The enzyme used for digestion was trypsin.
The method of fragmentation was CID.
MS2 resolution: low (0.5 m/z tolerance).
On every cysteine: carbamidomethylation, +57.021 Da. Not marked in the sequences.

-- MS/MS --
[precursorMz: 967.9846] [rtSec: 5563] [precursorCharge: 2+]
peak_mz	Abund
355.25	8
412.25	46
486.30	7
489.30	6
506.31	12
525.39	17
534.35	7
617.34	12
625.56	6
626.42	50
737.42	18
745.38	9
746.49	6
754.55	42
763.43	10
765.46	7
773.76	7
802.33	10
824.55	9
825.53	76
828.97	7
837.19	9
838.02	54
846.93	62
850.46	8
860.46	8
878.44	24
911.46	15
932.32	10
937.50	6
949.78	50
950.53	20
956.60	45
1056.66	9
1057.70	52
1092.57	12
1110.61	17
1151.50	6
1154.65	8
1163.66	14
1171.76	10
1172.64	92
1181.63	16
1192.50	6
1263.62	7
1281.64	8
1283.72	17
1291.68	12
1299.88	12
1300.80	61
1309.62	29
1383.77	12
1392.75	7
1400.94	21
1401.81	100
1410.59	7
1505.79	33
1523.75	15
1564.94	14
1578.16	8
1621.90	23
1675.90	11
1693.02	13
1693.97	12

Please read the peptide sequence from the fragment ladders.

Neutral precursor mass: 1933.955 Da, from m/z 967.9846 at charge 2+.

The y-ion series, read from the C-terminus, with a start of 19.018 (water plus a proton):
y ion 355.25: +336.23 = a gap, not read here
y ion 412.25: +57.00 = G
y ion 525.39: +113.14 = L/I
y ion 626.42: +101.03 = T
y ion 754.55: +128.13 = K/Q
y ion 825.53: +70.98 = A
y ion 956.60: +131.07 = M
y ion 1057.70: +101.10 = T
y ion 1172.64: +114.94 = D
y ion 1300.80: +128.16 = K/Q
y ion 1401.81: +101.01 = T
y ion 1564.94: +163.13 = Y
y ion 1621.90: +56.96 = G
y ion 1693.02: +71.12 = A
From the last y ion to the whole peptide (MH+): 241.94 = possibly E + L/I, or K/Q + N

b ions, from the N-terminus, starting at a proton (1.007):
b ion 534.35: +533.34 = a gap, not read here
b ion 763.43: +229.08 = possibly D + N, or K/Q + T
b ion 878.44: +115.01 = D
b ion 1110.61: +232.17 = possibly M + T
b ion 1181.63: +71.02 = A
b ion 1309.62: +127.99 = K/Q
b ion 1410.59: +100.97 = T
b ion 1523.75: +113.16 = L/I

These steps get as far as (241.94 Da)AGYT(K/Q)DTMA(K/Q)TLG(336.23 Da), leaving the gaps open. I and L are not distinguished.

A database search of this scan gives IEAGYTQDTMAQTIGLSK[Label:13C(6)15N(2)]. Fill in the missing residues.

The gap of 241.94 is IE, calculated 242.127.
The gap of 336.23 is LSK[Label:13C(6)15N(2)], calculated 336.225.
The peptide's calculated mass is 1933.955 Da.

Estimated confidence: 0.99
Marked peaks:
y_3 355.25
y_4 412.25
a_5 506.31
y_5 525.39
b_5 534.35
b_6-H2O 617.34
y_6 626.42
y_7-NH3 737.42
b_7-H2O 745.38
y_7 754.55
b_7 763.43
y_8 825.53
y_16-H2O++ 838.02
y_16++ 846.93
a_8 850.46
b_8-H2O 860.46
b_8 878.44
y_17++ 911.46
y_9 956.60
y_10 1057.70
b_10-H2O 1092.57
b_10 1110.61
y_11-H2O 1154.65
y_11 1172.64
b_11 1181.63
a_12 1281.64
y_12-NH3 1283.72
b_12-H2O 1291.68
y_12 1300.80
b_12 1309.62
y_13-H2O 1383.77
b_13-H2O 1392.75
y_13 1401.81
b_13 1410.59
b_14-H2O 1505.79
b_14 1523.75
y_14 1564.94
y_15 1621.90
b_16-H2O or y_16-NH3 1675.90
y_16 1693.02
y_16 M+1 1693.97